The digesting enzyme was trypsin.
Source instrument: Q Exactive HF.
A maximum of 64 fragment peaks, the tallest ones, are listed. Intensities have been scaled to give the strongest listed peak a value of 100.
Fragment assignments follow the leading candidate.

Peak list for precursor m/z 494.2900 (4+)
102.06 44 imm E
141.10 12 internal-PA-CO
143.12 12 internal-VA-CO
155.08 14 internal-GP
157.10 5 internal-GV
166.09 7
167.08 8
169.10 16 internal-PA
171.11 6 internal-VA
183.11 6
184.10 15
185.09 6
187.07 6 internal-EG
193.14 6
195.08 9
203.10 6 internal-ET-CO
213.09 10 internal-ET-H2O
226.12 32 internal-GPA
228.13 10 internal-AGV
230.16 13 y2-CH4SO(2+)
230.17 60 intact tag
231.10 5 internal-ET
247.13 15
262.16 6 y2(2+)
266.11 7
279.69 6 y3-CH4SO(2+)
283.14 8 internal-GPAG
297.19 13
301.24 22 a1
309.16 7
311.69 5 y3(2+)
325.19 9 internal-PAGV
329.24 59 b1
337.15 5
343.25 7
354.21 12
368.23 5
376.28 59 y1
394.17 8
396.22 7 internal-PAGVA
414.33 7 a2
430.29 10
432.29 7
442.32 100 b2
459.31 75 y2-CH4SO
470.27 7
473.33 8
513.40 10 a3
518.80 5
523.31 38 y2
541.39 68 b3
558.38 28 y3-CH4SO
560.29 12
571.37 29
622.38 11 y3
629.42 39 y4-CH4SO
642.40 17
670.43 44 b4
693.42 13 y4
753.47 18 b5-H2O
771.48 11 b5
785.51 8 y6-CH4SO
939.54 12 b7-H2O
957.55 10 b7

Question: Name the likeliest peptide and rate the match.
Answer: [TMT6plex]-VLVETEGPAGVAVM[Oxidation]K[TMT6plex]
P(correct): 0.99

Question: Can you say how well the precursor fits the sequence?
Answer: We calculate m/z 494.2891, so the error is +1.8 ppm.